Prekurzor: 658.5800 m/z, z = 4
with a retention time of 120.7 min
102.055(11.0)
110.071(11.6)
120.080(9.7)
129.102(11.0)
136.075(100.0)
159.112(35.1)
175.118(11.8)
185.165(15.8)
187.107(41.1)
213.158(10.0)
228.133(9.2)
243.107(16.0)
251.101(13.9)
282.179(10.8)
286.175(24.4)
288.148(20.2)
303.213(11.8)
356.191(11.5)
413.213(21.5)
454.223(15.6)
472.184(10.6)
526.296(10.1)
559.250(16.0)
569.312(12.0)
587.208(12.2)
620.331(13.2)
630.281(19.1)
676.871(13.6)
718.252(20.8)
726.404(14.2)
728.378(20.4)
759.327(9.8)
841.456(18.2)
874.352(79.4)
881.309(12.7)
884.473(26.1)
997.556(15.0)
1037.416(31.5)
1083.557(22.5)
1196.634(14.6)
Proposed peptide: RMPC[Propionamide]AEDYLSVVLNQLCVLHEK (0.70)
Neutral mass: 2630.291 Da
Annotation:
413.213  y3 +HEK
526.296  y4 +L
728.378  y6 +CV
841.456  y7 +L
1083.557  y9 +NQ
1196.634  y10 +L
288.148  b2 +RM
559.250  b4 +PC[Propionamide]
630.281  b5 +A
759.327  b6 +E
874.352  b7 +D
1037.416  b8 +Y
129.102  y1-H2O
159.112  int SV-CO
185.165  int VL-CO
187.107  int SV
213.158  int VL
228.133  int LN
243.107  int NQ
286.175  int SVV
356.191  int LNQ
472.184  int PC[Propionamide]AE
587.208  int PC[Propionamide]AED
102.055  imm E
110.071  imm H
136.075  imm Y

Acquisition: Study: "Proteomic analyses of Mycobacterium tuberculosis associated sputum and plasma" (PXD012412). The study covers Mycobacterium tuberculosis and Homo sapiens. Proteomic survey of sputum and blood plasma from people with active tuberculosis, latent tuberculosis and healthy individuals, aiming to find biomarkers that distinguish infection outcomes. Proteins digested by filter-aided sample preparation (FASP) with trypsin; shotgun LC-MS/MS on an Ultimate 3000 nano-LC coupled to a Q Exactive mass spectrometer, data-dependent acquisition. Protease: trypsin. Data were collected with HCD fragmentation on Q Exactive.